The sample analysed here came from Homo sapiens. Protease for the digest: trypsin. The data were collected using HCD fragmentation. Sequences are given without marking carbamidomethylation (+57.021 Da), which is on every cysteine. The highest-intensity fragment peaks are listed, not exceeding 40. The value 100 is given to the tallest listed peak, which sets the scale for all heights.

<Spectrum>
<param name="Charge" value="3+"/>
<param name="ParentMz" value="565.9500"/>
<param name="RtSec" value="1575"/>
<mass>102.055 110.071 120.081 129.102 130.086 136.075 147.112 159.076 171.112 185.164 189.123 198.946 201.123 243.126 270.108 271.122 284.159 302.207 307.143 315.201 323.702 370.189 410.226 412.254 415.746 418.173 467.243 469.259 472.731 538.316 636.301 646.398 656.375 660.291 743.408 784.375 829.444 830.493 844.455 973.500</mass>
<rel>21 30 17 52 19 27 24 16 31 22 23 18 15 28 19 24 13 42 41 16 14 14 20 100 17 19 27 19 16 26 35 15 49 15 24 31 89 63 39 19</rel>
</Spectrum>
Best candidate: KYDRNGLNVSIECK, probability 0.90
Modifications: only the fixed ones
Molecular formula: C71H118N22O24S
Error: -7.6 ppm
Matched intensity: 33%
Bonds covered: 4 of 13
Source protein: N-alpha-acetyltransferase 40 (NAA40, Q86UY6)
Protein's organism: Homo sapiens
Observed mass: 1694.828 Da
Residues the ladder does not order: Y2-V9, S10-E12
Identified fragments:
m/z 102.055: E immonium
m/z 129.102: y_1-H2O
m/z 130.086: y_1-NH3
m/z 136.075: Y immonium
m/z 147.112: y_1
m/z 307.143: y_2
m/z 418.173: y_3-H2O
m/z 472.731: b_8-NH3^2+
m/z 636.301: y_5
m/z 784.375: y_13^2+
m/z 829.444: b_7-H2O